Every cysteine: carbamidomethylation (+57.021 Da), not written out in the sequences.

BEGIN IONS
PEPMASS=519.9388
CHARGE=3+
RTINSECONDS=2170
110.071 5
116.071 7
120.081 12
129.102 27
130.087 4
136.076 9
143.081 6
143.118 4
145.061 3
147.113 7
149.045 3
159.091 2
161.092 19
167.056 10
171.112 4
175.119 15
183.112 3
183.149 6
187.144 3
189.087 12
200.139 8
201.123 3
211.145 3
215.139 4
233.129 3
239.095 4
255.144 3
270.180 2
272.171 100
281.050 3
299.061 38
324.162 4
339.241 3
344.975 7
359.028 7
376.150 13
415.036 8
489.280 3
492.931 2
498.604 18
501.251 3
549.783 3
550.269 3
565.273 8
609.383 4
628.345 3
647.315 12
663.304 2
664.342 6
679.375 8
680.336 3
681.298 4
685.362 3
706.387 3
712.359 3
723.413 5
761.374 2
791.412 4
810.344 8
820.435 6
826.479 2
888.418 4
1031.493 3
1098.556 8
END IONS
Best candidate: TSPLKGVNNPYDPR
Est. probability: 0.90
Modifications: none
Monoisotopic mass: 1556.7947 Da
Error: -0.1 ppm
Explained intensity: 39%
Backbone bonds with an ion: 6 of 13
Peak identities: y1 175.119 | y2 272.171 | y4 550.269 | y5 647.315 | y5++ 324.162 | y9 1031.493 | y12++ 685.362 | b2 189.087 | y2-NH3 255.144 | a2 161.092 | int(PLK) 339.241 | int(PYD) 376.150 | Imm-Y 136.076

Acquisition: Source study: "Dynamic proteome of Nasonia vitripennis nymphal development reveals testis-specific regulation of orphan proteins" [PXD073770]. The sample originates from Nasonia vitripennis. The peptides come from proteins digested with trypsin. Acquired on Q Exactive HF.